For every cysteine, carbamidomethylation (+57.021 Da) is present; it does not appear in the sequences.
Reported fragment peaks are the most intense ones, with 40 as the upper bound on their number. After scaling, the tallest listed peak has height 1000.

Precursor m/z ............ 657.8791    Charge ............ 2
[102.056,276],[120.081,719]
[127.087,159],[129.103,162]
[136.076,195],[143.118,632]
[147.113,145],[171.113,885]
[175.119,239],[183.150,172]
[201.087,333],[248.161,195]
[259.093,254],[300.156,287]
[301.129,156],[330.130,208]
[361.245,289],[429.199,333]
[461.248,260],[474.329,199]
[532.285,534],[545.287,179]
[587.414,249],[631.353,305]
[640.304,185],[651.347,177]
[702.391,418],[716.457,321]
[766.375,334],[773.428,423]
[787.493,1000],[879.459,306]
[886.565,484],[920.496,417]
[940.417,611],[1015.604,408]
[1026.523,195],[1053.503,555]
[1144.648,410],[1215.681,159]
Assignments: y1 +K (147.113) | y2 +T (248.161) | y3 +L (361.245) | y4 +L (474.329) | y5 +L (587.414) | y6 +E (716.457) | y7 +A (787.493) | y8 +V (886.565) | y9 +E (1015.604) | y10 +E (1144.648) | y11 +A (1215.681) | b2 +VA (171.113) | b3 +E (300.156) | b4 +E (429.199) | y1-H2O (129.103) | a2 (143.118) | internal-AE (201.087) | internal-EE (259.093) | internal-AEE (330.130) | Imm-E (102.056)
Proposed sequence: VAEEVAELLLTK (secure, 99%)
Modifications: none; Theoretical neutral mass: 1313.7442 Da; Mass error: -0.4 ppm; Explained intensity: 53%; Bond coverage: 11 of 11; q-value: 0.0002; Observed mass: 1313.744 Da; Order not shown by the fragments: none

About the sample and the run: This one is from Enterobacter cloacae. Recorded for this sample: strain: ATCC 23355; material: cell lysate; extract: streptavidin enrichment of click-labelled proteins. Peptides were generated by digestion with trypsin. MS instrument: Q Exactive Plus. Charge deconvolution was applied to those fragments whose charge was readable.